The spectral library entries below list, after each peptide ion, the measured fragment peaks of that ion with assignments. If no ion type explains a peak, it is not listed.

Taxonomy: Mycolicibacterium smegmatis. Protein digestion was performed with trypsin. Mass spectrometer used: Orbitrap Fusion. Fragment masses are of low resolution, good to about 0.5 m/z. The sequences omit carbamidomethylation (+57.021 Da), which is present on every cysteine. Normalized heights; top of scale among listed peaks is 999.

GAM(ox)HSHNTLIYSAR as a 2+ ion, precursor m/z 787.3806
(129.06 116) = b2
(136.10 115) = imm Y
(175.16 417) = y1
(246.12 136) = y2
(276.21 113) = b3
(316.22 104) = y3-NH3
(333.22 209) = y3
(385.16 239) = a4
(413.09 128) = b4
(496.34 367) = y4
(497.38 84) = y4 iso1
(500.26 198) = b5
(537.92 276) = y9^2
(581.42 182) = y10^2
(609.27 266) = a6 or y5
(637.35 147) = b6
(641.00 353) = y11-H2O^2
(649.93 675) = y11^2
(722.47 233) = y6
(778.67 430) = p-H2O^2
(823.51 412) = y7
(824.51 110) = y7 iso1
(920.50 100) = y8-NH3
(937.61 657) = y8
(938.55 164) = y8 iso1
(1057.63 109) = y9-NH3
(1074.66 999) = y9
(1075.58 262) = y9 iso1
(1143.65 119) = y10-H2O
(1161.68 921) = y10
(1162.62 308) = y10 iso1
(1298.70 176) = y11
Conf.: 99%

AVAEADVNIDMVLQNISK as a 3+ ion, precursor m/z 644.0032
(129.12 436) = y1-H2O
(143.13 868) = a2
(147.14 165) = y1
(171.06 725) = b2
(234.18 383) = y2
(242.17 372) = b3
(343.19 195) = a4
(371.23 224) = b4
(442.26 200) = b5
(461.23 373) = y4
(557.27 335) = b6
(571.32 167) = y5-H2O
(589.42 480) = y5
(656.47 291) = b7
(702.37 999) = y6
(703.35 223) = y6 iso1
(770.43 201) = b8
(801.50 423) = y7
(802.40 167) = y7 iso1
(932.53 197) = y8
(1047.57 335) = y9
(1048.51 176) = y9 iso1
Conf.: 99%